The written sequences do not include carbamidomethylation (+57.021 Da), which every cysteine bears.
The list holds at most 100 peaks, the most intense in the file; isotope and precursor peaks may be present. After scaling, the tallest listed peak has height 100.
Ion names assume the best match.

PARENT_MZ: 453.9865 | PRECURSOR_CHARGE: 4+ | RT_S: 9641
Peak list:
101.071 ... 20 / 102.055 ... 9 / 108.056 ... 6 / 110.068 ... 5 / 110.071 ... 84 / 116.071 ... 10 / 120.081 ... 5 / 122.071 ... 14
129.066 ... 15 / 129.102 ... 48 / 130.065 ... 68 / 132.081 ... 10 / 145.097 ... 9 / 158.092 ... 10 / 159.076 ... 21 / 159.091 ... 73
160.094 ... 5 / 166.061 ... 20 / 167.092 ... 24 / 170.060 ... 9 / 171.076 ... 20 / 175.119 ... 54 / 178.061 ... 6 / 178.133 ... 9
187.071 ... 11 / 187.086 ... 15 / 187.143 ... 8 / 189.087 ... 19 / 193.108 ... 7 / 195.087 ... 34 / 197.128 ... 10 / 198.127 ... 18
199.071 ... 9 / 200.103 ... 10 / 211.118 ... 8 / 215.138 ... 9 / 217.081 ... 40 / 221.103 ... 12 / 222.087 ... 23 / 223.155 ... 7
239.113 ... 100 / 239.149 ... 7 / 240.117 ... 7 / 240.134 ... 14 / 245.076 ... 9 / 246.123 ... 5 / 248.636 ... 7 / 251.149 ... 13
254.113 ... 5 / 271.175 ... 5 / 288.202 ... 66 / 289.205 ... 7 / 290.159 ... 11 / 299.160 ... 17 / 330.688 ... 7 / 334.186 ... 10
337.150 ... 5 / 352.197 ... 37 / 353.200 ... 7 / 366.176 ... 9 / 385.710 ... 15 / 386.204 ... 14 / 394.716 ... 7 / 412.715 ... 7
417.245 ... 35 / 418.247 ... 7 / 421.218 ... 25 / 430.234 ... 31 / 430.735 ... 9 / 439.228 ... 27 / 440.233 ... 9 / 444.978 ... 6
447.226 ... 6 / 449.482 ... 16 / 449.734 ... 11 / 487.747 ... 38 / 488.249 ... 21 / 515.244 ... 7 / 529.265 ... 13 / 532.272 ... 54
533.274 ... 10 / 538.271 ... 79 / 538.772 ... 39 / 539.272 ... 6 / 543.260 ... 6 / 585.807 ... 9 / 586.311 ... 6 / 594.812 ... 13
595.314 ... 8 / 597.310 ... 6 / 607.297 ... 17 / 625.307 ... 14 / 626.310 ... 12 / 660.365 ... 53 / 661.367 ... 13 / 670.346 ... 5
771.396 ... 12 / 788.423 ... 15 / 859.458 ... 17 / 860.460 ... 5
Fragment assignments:
175.119 → y1 +R
288.202 → y2 +I
417.245 → y3 +E
532.272 → y4 +D
660.365 → y5 +K
330.688 → y5++
788.423 → y6 +Q
394.716 → y6++
859.458 → y7 +A
430.234 → y7++
487.747 → y8++ +D
538.271 → y9++ +T
594.812 → y10++ +L
239.113 → b2 +TH
352.197 → b3 +L
439.228 → b4 +S
625.307 → b5 +W
158.092 → y1-NH3
271.175 → y2-NH3
515.244 → y4-NH3
771.396 → y6-NH3
385.710 → y6-H2O++
386.204 → y6-NH3++
529.265 → y9-H2O++
585.807 → y10-H2O++
221.103 → b2-H2O
334.186 → b3-H2O
421.218 → b4-H2O
607.297 → b5-H2O
211.118 → a2
597.310 → a5
449.482 → p-H2O++++
159.076 → int. DA-CO
187.071 → int. DA
187.143 → int. LT-CO
189.087 → int. TD-CO
197.128 → int. LT-H2O
199.071 → int. TD-H2O
200.103 → int. AQ
215.138 → int. LT
217.081 → int. TD
223.155 → int. HL-CO
245.076 → int. DE
251.149 → int. HL
488.249 → int. SWLT
101.071 → imm. Q
102.055 → imm. E
110.071 → imm. H
159.091 → imm. W
160.094 → imm. W isotope
240.117 → b2 isotope
289.205 → y2 isotope
353.200 → b3 isotope
418.247 → y3 isotope
430.735 → y7++ isotope
440.233 → b4 isotope
449.734 → p-H2O++++ isotope
533.274 → y4 isotope
538.772 → y9++ isotope
539.272 → y9++ 2nd isotope
586.311 → y10-H2O++ isotope
595.314 → y10++ isotope
661.367 → y5 isotope
860.460 → y7 isotope
Best hit: THLSWLTDAQKDEIR
Match probability: 99%
Molecular formula: C79H125N23O26
Monoisotopic mass: 1811.9166 Da
Bond coverage: 13 of 14
Precursor neutral mass: 1811.917 Da
Residues the ladder does not order: T1-H2

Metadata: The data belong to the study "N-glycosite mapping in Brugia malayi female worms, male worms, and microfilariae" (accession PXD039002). Source species: Brugia malayi. Experimental condition: material: whole worms; time: adult male; treatment: PNGase F deglycosylation in 18O water; extract: total tryptic peptides (no enrichment). The peptides result from digestion with trypsin. Spectra from Q Exactive.